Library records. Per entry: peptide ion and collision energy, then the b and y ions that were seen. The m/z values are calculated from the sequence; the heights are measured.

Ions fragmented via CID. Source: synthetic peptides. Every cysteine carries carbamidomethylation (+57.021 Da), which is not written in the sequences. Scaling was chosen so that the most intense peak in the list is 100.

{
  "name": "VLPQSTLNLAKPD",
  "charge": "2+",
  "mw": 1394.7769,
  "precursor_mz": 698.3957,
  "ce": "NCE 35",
  "mz": [231.098, 359.193, 430.230, 438.271, 525.303, 543.314, 543.793, 583.351, 592.320, 626.351, 631.877, 648.862, 657.357, 739.435, 770.441, 853.478, 871.488, 958.520, 966.562, 1037.599, 1165.694, 1183.632],
  "intensity": [15, 13, 2, 2, 3, 2, 2, 6, 100, 5, 16, 8, 6, 3, 3, 3, 2, 2, 4, 20, 37, 5],
  "assignment": ["y(2)", "y(3)", "y(4)", "b(4)", "b(5)", "y(5)", "y(10)^2", "b(11)^2", "y(11)^2", "b(6)", "b(12)^2", "y(12)^2", "y(6)", "b(7)", "y(7)", "b(8)", "y(8)", "y(9)", "b(9)", "b(10)", "b(11)", "y(11)"]
}

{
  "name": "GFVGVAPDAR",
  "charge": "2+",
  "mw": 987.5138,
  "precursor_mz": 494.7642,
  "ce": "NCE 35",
  "mz": [205.097, 246.156, 265.140, 304.166, 361.187, 392.719, 458.236, 460.255, 466.253, 529.273, 531.293, 628.341, 685.363, 743.372, 784.431, 814.409],
  "intensity": [10, 5, 2, 24, 12, 51, 60, 79, 11, 100, 52, 25, 75, 6, 7, 2],
  "assignment": ["b(2)", "y(2)", "y(5)^2", "b(3)", "b(4)", "y(8)^2", "y(4)", "b(5)", "y(9)^2", "y(5)", "b(6)", "y(6)", "y(7)", "b(8)", "y(8)", "b(9)"]
}

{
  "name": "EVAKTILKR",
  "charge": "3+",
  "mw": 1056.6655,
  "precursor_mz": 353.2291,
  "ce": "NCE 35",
  "mz": [175.119, 208.653, 303.214, 315.719, 379.766, 415.285, 416.298],
  "intensity": [6, 18, 24, 29, 24, 100, 71],
  "assignment": ["y(1)", "y(3)^2", "y(2)", "y(5)^2", "y(6)^2", "y(7)^2", "y(3)"]
}

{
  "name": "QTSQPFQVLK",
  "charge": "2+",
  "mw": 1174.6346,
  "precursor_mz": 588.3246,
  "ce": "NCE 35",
  "mz": [230.114, 260.197, 317.146, 359.265, 366.226, 430.255, 445.204, 473.771, 487.324, 634.392, 731.445, 817.384, 859.504, 916.452, 946.536, 1029.536, 1047.583],
  "intensity": [4, 5, 5, 7, 3, 2, 4, 3, 7, 3, 100, 1, 4, 2, 13, 3, 1],
  "assignment": ["b(2)", "y(2)", "b(3)", "y(3)", "y(6)^2", "y(7)^2", "b(4)", "y(8)^2", "y(4)", "y(5)", "y(6)", "b(7)", "y(7)", "b(8)", "y(8)", "b(9)", "y(9)"]
}

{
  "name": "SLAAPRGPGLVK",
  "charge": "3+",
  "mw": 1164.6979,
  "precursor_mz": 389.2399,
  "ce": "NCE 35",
  "mz": [201.123, 412.261, 447.780, 483.298],
  "intensity": [9, 2, 5, 100],
  "assignment": ["b(2)", "y(8)^2", "y(9)^2", "y(10)^2"]
}

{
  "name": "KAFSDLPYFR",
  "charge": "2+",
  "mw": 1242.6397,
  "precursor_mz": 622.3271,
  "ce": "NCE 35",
  "mz": [200.139, 322.187, 347.208, 348.197, 434.240, 485.251, 522.761, 549.267, 582.303, 662.351, 695.388, 810.414, 897.446, 922.467, 1044.515, 1069.535, 1115.552],
  "intensity": [6, 3, 6, 1, 4, 4, 1, 49, 77, 26, 100, 27, 55, 5, 84, 6, 80],
  "assignment": ["b(2)", "y(2)", "b(3)", "y(5)^2", "b(4)", "y(3)", "y(8)^2", "b(5)", "y(4)", "b(6)", "y(5)", "y(6)", "y(7)", "b(8)", "y(8)", "b(9)", "y(9)"]
}

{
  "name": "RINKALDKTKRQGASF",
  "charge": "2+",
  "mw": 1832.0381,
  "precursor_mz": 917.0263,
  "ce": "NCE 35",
  "mz": [384.235, 509.235, 512.330, 662.912, 665.337, 696.452, 726.942, 782.434, 790.971, 793.432, 811.478, 834.487, 894.479, 939.573, 1022.574, 1137.601, 1168.716, 1321.722, 1449.817],
  "intensity": [1, 1, 3, 11, 7, 6, 2, 6, 4, 4, 100, 9, 7, 3, 92, 5, 3, 2, 2],
  "assignment": ["b(3)", "y(5)", "b(4)", "b(11)^2", "y(6)", "b(6)", "b(12)^2", "y(14)^2", "b(14)^2", "y(7)", "b(7)", "b(15)^2", "y(8)", "b(8)", "y(9)", "y(10)", "b(10)", "y(12)", "y(13)"]
}

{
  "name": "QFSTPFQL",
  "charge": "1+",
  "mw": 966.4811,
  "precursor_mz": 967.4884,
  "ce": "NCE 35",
  "mz": [276.134, 407.229, 464.214, 504.282, 561.267, 605.329, 692.361, 708.335, 836.394, 839.430],
  "intensity": [1, 2, 2, 100, 3, 13, 10, 6, 23, 2],
  "assignment": ["b(2)", "y(3)", "b(4)", "y(4)", "b(5)", "y(5)", "y(6)", "b(6)", "b(7)", "y(7)"]
}